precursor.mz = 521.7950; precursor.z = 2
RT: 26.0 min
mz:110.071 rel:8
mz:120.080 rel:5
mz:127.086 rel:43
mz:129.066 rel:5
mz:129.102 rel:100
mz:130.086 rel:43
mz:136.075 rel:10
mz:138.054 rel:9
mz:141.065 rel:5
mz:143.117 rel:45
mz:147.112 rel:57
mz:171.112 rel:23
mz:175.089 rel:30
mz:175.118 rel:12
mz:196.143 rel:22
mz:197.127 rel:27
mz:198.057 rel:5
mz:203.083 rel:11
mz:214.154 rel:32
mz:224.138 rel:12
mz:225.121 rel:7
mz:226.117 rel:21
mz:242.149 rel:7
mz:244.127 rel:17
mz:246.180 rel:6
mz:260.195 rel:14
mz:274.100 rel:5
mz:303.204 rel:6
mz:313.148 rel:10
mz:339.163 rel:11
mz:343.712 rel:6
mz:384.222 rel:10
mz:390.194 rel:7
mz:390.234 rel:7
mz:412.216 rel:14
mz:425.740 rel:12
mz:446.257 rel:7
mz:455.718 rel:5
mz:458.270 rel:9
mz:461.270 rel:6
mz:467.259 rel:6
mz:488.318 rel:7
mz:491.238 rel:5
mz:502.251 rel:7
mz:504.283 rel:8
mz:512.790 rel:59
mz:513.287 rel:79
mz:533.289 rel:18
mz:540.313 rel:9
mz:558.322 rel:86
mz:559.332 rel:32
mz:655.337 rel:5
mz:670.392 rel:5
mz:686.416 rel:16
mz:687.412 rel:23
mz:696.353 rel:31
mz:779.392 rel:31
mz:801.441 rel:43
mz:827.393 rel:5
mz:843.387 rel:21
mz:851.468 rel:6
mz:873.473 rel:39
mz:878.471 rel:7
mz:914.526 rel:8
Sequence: QLDKPASGVK, probability 0.99
PTMs: none
Theoretical neutral mass: 1041.5819 Da
Precursor mass error: -6.1 ppm
Backbone bonds with an ion: 9 of 9
Neutral mass: 1041.575 Da
Residues whose order the peaks leave open: none
Peak labels:
129.102,y1-H2O
130.086,y1-NH3
147.112,y1
214.154,a2
224.138,b2-H2O
225.121,b2-NH3
242.149,b2
244.127,internal DK
246.180,y2
303.204,y3
313.148,internal PASG
339.163,b3-H2O
343.712,y7++
384.222,internal KPAS
390.234,y4
412.216,internal DKPA
461.270,y5
467.259,b4-H2O
512.790,precursor-H2O++
513.287,precursor-NH3++
540.313,y6-H2O
558.322,y6
686.416,y7
801.441,y8
878.471,b9-H2O
914.526,y9

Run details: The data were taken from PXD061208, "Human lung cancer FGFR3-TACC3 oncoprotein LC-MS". The material is from Homo sapiens. Experimental condition: strain: A549; material: cell lysate immunoprecipitate; genotype: FGFR3 overexpression; extract: anti-FLAG immunoprecipitation. Peptides were generated by digestion with trypsin. Spectra were acquired by HCD fragmentation; the instrument was Orbitrap Exploris 480.